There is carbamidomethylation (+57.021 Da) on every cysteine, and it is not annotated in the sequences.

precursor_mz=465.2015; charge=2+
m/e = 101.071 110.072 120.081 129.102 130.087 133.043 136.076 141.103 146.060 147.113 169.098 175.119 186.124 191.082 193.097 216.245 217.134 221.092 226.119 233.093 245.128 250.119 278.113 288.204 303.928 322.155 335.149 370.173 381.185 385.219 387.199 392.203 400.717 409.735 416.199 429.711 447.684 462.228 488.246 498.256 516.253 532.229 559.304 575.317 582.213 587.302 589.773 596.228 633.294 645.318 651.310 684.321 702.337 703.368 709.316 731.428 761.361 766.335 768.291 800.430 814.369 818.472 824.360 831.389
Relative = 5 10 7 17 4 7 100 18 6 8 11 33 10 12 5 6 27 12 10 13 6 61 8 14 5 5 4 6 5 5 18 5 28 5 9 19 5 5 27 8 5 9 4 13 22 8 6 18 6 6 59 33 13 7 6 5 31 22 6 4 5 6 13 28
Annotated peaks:
| m/z | ion |
|---|---|
| 175.119 | y1 |
| 335.149 | y2 |
| 596.228 | y4 |
| 709.316 | y5 |
| 766.335 | y6 |
| 221.092 | b2 |
| 532.229 | y4-CH4SO |
| 645.318 | y5-CH4SO |
| 702.337 | y6-CH4SO |
| 193.097 | a2 |
| 133.043 | immonium C(cam) |
| 136.076 | immonium Y |
Proposed peptide: YGLNM[Oxidation]CR
Estimated confidence: 99%
Runners-up: none in contention
Modified residues: oxidation on M5; Theoretical neutral mass: 928.3895 Da; Bond coverage: 5 of 6; Organism: Mus musculus; Observed mass: 928.388 Da
Probable co-eluting peptide: GAPQLDTAR (2+, m/z 464.74): b3 226.119, y4 462.228, y5 575.317, y7 800.430

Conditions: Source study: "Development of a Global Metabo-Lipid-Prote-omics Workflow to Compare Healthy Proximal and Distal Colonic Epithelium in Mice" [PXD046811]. The sample under study is from Mus musculus. The proteins had been digested by trypsin. These are HCD spectra acquired on Q Exactive HF-X.